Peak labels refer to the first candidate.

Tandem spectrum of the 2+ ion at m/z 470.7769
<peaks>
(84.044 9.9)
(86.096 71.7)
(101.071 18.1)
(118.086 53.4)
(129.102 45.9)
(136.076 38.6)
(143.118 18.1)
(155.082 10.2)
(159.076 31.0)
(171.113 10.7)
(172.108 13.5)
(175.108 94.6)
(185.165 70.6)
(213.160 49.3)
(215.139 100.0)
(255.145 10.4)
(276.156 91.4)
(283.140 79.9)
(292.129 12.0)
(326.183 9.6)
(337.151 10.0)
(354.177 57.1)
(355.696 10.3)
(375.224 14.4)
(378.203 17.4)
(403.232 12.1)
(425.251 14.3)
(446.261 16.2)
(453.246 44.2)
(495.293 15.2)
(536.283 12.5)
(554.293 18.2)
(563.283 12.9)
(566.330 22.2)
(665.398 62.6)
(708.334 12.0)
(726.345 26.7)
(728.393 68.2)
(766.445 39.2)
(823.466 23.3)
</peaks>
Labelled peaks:
- 118.086: y1
- 175.108: y2
- 276.156: y3
- 375.224: y4
- 446.261: y5
- 728.393: y8
- 213.160: b2
- 495.293: b5
- 566.330: b6
- 665.398: b7
- 766.445: b8
- 823.466: b9
- 185.165: a2
- 143.118: internal AV-CO
- 155.082: internal PG
- 159.076: internal TG
- 171.113: internal AV
- 283.140: internal PGQ
- 354.177: internal PGQA
- 453.246: internal PGQAV
- 554.293: internal PGQAVT
- 84.044: imm Q-NH3
- 86.096: imm L/I
- 101.071: imm Q
ID: VLPGQAVTGV (very strong, 99%)
Modified residues: none
Formula: C42H73N11O13
Monoisotopic mass: 939.5389 Da
Bonds covered: 6 of 9
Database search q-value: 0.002
Organism: Homo sapiens
Observed mass: 939.539 Da
Order taken from the database: V1-L2, P3-Q5

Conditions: The specimen is from Homo sapiens. Experimental condition: run type: fraction series; strain: SK-N-MC expressing HLA-A*02:01; material: cells; health: Ewing sarcoma; treatment: interferon gamma; dose: 100 IU/mL; time: 24 h; extract: HLA class I peptides (bb7.2 immunoprecipitation); fraction: 6. The experiment did not involve protease digestion of the sample. The instrument in this experiment was Orbitrap Fusion; ions were fragmented by HCD.